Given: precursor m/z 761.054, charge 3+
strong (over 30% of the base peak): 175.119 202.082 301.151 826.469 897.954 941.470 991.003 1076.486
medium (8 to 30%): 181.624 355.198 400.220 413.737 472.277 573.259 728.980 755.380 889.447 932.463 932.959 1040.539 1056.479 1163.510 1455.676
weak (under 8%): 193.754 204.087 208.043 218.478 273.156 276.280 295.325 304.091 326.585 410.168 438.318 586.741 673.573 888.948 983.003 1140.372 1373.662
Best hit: SNVVSPTRNEENGAPEKPVEK, 0.90
Modifications: none
Theoretical neutral mass: 2280.1346 Da
Explained intensity: 69%
Backbone bonds with an ion: 6 of 20
Peaks accounted for: [(202.082, "b2"), (273.156, "a3"), (301.151, "b3"), (355.198, "int PEK"), (400.220, "b4"), (413.737, "y7^2+"), (472.277, "y4"), (755.380, "precursor-17^3+"), (826.469, "y7"), (888.948, "y16-18^2+"), (889.447, "y16-17^2+"), (897.954, "y16^2+"), (932.463, "y17-18^2+"), (932.959, "y17-17^2+"), (941.470, "y17^2+"), (991.003, "y18^2+"), (1040.539, "y19^2+"), (1455.676, "b14")]

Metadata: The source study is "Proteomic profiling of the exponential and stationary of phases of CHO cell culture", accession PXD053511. This one is from Cricetulus griseus. Sample details: strain: CHO-K1GS (non-antibody producing); material: cell pellet; medium: CD FortiCHO with 4 mM L-glutamine; treatment: cycloheximide before harvest; dose: 100 µg/ml for 5 min; time: 96 h (exponential phase). Enzymatic digestion was performed using trypsin. The mass spectrometer used was Orbitrap Eclipse, with HCD as the fragmentation method.